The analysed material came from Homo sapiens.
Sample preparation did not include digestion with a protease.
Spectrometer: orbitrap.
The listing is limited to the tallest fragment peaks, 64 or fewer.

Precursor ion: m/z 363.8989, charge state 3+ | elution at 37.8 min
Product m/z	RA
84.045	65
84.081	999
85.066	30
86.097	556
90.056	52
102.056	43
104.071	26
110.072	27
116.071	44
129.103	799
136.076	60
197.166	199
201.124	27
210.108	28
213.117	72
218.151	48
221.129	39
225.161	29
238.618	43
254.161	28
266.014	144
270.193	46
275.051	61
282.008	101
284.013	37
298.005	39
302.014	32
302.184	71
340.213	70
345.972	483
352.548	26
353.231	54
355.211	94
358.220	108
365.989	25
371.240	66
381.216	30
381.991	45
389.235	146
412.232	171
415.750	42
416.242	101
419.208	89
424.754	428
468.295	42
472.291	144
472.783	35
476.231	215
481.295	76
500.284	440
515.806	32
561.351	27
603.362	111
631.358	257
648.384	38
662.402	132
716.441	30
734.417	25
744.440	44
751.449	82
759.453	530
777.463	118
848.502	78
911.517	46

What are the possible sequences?
KLPTRLYKA (almost certain)

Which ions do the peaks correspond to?
ion	m/z
Imm-K-NH3	84.081
Imm-L/I	86.097
int(PTRLYK)	759.453
y7++	424.754
int(PTRLY)	631.358
y8-H2O++	472.291
p-NH3+++	358.220
y7-NH3++	416.242
int(PTR)	355.211
y6+	751.449
y7+	848.502
y8++	481.295
int(TRL)	371.240
Imm-Y	136.076
int(TRL-H2O)	353.231
y1+	90.056
y2+	218.151
int(LPTR)	468.295
y7-H2O++	415.750
y8-NH3++	472.783
y3+	381.216
b2-NH3+	225.161
y2-NH3+	201.124
int(RLYK)	561.351
y6-NH3+	734.417